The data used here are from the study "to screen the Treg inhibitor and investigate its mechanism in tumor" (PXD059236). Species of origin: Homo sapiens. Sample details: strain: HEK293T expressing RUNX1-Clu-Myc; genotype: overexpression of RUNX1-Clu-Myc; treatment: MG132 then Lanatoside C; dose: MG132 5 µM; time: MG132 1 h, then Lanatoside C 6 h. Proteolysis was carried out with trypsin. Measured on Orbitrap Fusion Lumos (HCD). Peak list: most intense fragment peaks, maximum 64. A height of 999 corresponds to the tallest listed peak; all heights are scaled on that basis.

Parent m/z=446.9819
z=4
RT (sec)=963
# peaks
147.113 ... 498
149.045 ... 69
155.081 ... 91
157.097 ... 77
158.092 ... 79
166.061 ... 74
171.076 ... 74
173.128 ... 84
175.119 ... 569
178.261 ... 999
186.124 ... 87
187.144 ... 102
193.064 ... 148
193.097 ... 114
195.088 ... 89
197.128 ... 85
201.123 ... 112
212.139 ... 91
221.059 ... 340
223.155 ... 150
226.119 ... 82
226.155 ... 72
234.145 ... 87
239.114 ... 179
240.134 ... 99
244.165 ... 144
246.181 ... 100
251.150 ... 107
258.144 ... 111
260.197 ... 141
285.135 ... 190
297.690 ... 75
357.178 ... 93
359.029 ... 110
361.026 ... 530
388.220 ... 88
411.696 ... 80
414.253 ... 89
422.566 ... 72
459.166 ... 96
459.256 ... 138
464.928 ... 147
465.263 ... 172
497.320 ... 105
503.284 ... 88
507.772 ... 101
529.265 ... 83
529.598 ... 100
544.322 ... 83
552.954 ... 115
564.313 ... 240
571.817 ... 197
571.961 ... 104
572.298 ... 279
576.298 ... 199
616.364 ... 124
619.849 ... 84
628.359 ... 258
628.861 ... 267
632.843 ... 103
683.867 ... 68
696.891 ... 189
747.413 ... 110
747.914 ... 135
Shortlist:
* AGM[Dioxidation]THIVREVDRPGSK - good
Molecular formula: C73H125N25O25S; Share of listed intensity explained: 25%; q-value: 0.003; Protein match: Large ribosomal subunit protein uL3 (RPL3, P39023); Measured neutral mass: 1783.898 Da
Peak assignments:
147.11  y1+
628.86  y11++ M+1
628.36  y11++
571.82  y10++
696.89  y12++
465.26  y12+++ M+1
464.93  y12+++
747.91  y13++ M+1
552.95  y14+++
747.41  y13++
571.96  y15+++
388.22  y4+
234.15  y2+
619.85  y11-NH3++
544.32  y5+